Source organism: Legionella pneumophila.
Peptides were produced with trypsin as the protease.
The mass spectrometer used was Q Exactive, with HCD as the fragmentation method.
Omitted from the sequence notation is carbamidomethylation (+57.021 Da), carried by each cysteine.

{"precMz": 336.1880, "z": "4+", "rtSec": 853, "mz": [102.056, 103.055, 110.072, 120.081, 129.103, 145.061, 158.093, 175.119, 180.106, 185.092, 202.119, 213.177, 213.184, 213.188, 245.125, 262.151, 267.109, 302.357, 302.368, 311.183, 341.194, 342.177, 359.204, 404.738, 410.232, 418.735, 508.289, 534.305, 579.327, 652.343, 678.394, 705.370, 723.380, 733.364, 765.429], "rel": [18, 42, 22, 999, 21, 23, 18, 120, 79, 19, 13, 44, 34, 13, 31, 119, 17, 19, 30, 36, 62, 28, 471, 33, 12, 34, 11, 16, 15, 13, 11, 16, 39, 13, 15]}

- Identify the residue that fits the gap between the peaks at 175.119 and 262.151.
  Subtraction gives 87.032, which matches the residue mass of serine (S) (87.032).

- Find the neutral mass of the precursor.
  First m/z − 1.00728, then × 4: 1340.723 Da.

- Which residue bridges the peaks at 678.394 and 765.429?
  Observed difference: 87.035. Matching residue: serine (S). Residue mass: 87.032.

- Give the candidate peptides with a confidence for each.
  IKHEIGSAFPSR
Conf.: 99%

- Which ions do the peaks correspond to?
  [(120.081, "imm F"), (359.204, "y3"), (175.119, "y1"), (262.151, "y2"), (180.106, "y3²⁺"), (341.194, "y3-H2O"), (418.735, "b8²⁺"), (245.125, "y2-NH3"), (342.177, "y3-NH3"), (145.061, "GS internal"), (110.072, "imm H"), (185.092, "PS internal"), (158.093, "y1-NH3"), (102.056, "imm E"), (267.109, "HE internal"), (765.429, "b7"), (508.289, "b4"), (678.394, "b6")]

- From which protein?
  Cell shape-determining protein MreB (mreB_1, A0A0C9N220), residues 216 to 227.

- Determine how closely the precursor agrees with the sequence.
  We calculate m/z 336.1873, so the error is +2.1 ppm.